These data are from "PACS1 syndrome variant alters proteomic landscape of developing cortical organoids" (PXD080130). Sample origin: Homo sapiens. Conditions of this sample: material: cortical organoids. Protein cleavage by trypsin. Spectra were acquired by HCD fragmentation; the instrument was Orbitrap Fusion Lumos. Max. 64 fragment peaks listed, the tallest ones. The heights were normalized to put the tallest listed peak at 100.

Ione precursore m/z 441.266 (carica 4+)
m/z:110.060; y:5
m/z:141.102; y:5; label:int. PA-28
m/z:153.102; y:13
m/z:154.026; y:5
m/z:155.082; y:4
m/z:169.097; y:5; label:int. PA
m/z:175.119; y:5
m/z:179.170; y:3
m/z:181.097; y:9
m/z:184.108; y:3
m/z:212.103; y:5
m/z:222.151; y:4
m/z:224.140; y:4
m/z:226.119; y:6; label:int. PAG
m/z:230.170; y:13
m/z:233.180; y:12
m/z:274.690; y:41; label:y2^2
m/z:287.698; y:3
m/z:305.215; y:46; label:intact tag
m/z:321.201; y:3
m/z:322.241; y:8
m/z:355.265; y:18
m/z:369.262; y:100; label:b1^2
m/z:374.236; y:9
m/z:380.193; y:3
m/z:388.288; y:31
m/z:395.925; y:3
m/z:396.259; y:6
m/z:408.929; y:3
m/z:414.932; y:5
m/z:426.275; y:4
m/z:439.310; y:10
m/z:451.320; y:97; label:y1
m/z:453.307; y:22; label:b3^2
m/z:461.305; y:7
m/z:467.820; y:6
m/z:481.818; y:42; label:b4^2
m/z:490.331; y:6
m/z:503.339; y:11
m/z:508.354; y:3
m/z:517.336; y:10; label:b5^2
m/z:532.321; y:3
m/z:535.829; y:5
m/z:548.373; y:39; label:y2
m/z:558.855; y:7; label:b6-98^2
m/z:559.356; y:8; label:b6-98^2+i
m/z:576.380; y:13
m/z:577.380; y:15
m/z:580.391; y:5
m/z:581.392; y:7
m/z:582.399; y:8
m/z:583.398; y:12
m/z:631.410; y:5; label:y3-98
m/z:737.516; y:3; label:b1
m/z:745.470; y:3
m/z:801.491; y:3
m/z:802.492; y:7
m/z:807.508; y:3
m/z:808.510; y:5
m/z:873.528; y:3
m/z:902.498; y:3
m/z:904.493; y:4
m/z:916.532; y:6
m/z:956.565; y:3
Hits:
- (tmtpro)-K(tmtpro)PAGAT(ph)PK(tmtpro) - 0.99
PTMs: a TMTpro tag on the N-terminus, a TMTpro tag on K1, phosphorylation on T6 and a TMTpro tag on K8; Calculated mass: 1761.0372 Da; Bonds covered: 6 of 7; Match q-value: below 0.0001; Protein: Histone H1.5 (H1-5, P16401); Position in protein: 133-140; Taxon: Homo sapiens; Precursor neutral mass: 1761.035 Da; Order not shown by the fragments: P2-A3